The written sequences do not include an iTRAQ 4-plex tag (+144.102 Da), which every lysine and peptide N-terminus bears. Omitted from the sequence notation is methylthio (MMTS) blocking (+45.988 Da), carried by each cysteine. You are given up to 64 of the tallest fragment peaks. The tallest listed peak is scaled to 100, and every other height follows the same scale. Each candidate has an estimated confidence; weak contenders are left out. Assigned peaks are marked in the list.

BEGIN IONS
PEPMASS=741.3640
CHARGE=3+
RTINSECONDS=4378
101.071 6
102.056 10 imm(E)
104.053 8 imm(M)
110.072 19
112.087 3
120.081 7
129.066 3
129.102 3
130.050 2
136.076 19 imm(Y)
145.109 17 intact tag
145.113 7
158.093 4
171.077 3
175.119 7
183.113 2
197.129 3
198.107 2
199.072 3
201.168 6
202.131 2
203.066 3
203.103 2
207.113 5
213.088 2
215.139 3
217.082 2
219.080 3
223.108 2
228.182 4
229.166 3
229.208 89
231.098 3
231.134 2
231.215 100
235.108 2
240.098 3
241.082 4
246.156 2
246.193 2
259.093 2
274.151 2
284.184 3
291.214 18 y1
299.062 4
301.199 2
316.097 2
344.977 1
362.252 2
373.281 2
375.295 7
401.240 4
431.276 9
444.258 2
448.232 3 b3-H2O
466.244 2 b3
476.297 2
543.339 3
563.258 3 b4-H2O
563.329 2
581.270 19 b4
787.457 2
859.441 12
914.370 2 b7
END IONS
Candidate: AYSDMSDLTEEESGKK
Chance of being right: 0.90
Error: -3.8 ppm
Share of listed intensity explained: 21%
Bond coverage: 4 of 15
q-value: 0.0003
Residues the ladder does not order: A1-S3, M5-D7, L8-K15
Probable co-eluting peptide: RIEGSGDQVDTLELSGGAK (3+, m/z 740.73): y2 362.25, y4 476.30, b3 543.34, y5 563.33, b7 859.44

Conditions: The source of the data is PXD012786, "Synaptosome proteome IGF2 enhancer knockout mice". Sample origin: Mus musculus. Proteins were subjected to digestion with trypsin. Spectra from Q Exactive.